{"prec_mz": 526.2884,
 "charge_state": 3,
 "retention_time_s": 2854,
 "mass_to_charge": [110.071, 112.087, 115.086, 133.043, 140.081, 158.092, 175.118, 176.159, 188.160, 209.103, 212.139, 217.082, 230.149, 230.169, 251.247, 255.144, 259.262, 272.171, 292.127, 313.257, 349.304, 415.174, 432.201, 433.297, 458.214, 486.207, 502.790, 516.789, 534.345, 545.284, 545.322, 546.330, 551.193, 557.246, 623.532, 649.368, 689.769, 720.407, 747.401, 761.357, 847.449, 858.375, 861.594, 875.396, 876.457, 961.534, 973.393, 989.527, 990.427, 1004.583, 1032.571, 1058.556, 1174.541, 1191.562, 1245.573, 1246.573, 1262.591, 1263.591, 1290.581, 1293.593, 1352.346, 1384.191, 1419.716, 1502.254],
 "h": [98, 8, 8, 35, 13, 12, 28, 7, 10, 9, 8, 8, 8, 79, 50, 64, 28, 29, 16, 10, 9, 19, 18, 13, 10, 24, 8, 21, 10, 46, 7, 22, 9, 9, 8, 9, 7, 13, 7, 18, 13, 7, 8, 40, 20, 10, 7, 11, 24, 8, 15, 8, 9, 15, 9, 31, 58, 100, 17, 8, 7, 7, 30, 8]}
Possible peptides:
1) (tmt)-K(tmt)DNSEIC(cam)PR - secure, 99%
Chemical formula: C60[13C]8H115N17[15N]2O21S | Monoisotopic mass: 1575.8445 Da | Precursor error: -0.7 ppm | Backbone bonds with an ion: 7 of 8 | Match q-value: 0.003 | From protein: MACPF domain-containing protein (MGAL_10B031320, A0A8B6CM93) | Precursor neutral mass: 1575.843 Da | Residues whose order the peaks leave open: S4-E5
Labelled peaks:
175.118: y1+ +R
272.171: y2+ +P
432.201: y3+ +C(cam)
545.284: y4+ +I
761.357: y6+ +SE
875.396: y7+ +N
990.427: y8+ +D
1032.571: b5+
516.789: b5++
158.092: y1-NH3+
255.144: y2-NH3+
415.174: y3-NH3+
858.375: y7-NH3+
973.393: y8-NH3+
112.087: imm R-NH3
133.043: imm C(cam)
230.169: tag ion

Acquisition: This one is from Mytilus galloprovincialis. Hemolymph pools centrifuged into hemocytes and serum; urea/thiourea/CHAPS lysis, acetone precipitation, TCEP/IAA, trypsin digestion; TMT-10plex labelling (5 control, 5 infected), high-pH reversed-phase fractionation into 8 fractions; nanoLC-MS/MS on LTQ-Orbitrap Elite. For digestion, trypsin was used. The data come from LTQ Orbitrap Elite.